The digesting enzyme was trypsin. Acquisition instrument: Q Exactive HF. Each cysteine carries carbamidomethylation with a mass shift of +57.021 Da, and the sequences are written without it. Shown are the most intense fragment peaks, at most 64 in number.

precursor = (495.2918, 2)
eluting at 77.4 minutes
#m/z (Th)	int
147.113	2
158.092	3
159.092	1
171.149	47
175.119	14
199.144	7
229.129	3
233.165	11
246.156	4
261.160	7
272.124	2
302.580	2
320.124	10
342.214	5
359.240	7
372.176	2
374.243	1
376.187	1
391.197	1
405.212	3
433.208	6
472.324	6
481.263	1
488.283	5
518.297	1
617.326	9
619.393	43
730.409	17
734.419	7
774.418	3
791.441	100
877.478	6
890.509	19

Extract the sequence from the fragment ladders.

The precursor's neutral mass is 988.569 Da, given m/z 495.2918 and charge 2+.

Reading from the C-terminal end, the y series starts at water plus a proton (19.018):
y1 175.119: +156.101 = R
y2 246.156: +71.037 = A
y3 359.240: +113.084 = L/I
y4 472.324: +113.084 = L/I
y5 619.393: +147.069 = F
y6 734.419: +115.026 = D
y7 791.441: +57.022 = G
y8 890.509: +99.068 = V
Mass difference, last y ion to MH+: 99.07 = V

It matches VVGDFLLAR, which is 988.571 Da by calculation. The masses do not tell L from I, so that choice is not read from the ladders.

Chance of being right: 0.99
Peaks accounted for: 158.092 [y1-NH3], 171.149 [a2], 175.119 [y1], 199.144 [b2], 229.129 [y2-NH3], 233.165 [internal-FL-CO], 246.156 [y2], 261.160 [internal-FL], 272.124 [internal-VGD], 320.124 [internal-GDF], 342.214 [y3-NH3], 359.240 [y3], 374.243 [internal-FLL], 376.187 [internal-DFL], 433.208 [internal-GDFL], 472.324 [y4], 619.393 [y5], 734.419 [y6], 774.418 [y7-NH3], 791.441 [y7], 890.509 [y8]